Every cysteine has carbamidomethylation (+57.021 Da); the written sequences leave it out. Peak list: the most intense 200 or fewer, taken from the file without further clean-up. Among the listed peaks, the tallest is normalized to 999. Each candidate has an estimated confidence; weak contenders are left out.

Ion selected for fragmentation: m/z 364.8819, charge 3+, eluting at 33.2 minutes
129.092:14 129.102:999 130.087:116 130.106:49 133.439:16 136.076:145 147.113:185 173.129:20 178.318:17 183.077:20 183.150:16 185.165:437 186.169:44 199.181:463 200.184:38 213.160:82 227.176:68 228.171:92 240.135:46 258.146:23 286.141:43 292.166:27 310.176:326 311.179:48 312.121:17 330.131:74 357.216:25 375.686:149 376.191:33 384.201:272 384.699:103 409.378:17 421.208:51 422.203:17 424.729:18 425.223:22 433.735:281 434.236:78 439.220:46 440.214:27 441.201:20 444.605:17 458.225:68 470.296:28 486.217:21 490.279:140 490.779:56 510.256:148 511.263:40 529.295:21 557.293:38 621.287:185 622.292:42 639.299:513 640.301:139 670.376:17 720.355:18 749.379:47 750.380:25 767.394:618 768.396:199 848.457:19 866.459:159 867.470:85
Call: IIVKEAEYK [0.99]
Molecular formula: C51H85N11O15 | Monoisotopic mass: 1091.6227 Da | Cleavages seen: 8 of 8 | Source protein: SAHS8 (RvY_02430-1, A0A1D1UJQ1) | Location: 86-94 | Precursor neutral mass: 1091.624 Da
Fragment assignments: 129.102 (y1-18); 130.087 (y1-17); 130.106 (y1-18 13C); 136.076 (Imm-Y); 147.113 (y1); 185.165 (int IV-28); 186.169 (int IV-28 13C); 199.181 (a2); 200.184 (a2 13C); 213.160 (int IV); 227.176 (b2); 228.171 (int VK); 240.135 (int KE-18); 258.146 (int KE); 292.166 (y2-18); 310.176 (y2); 311.179 (y2 13C); 312.121 (int EAE-18); 330.131 (int EAE); 357.216 (int VKE); 375.686 (y6-17^2); 376.191 (y6-17^2 13C); 384.201 (y6^2); 384.699 (y6^2 13C); 421.208 (y3-18); 424.729 (y7-18^2); 425.223 (y7-17^2); 433.735 (y7^2); 434.236 (y7^2 13C); 439.220 (y3); 458.225 (int KEAE); 470.296 (int IVKE); 490.279 (y8^2); 490.779 (y8^2 13C); 510.256 (y4); 511.263 (y4 13C); 621.287 (y5-18); 622.292 (y5-18 13C); 639.299 (y5); 640.301 (y5 13C); 749.379 (y6-18); 750.380 (y6-18 13C); 767.394 (y6); 768.396 (y6 13C); 848.457 (y7-18); 866.459 (y7); 867.470 (y7 13C)

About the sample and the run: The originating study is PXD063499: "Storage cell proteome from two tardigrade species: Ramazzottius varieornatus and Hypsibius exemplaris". Species listed for the study: Ramazzottius varieornatus and Hypsibius exemplaris. The sample: material: storage cells; treatment: starved 48 h. Digestion of the proteins employed trypsin. Spectra were acquired by HCD fragmentation; the instrument was Orbitrap Exploris 480.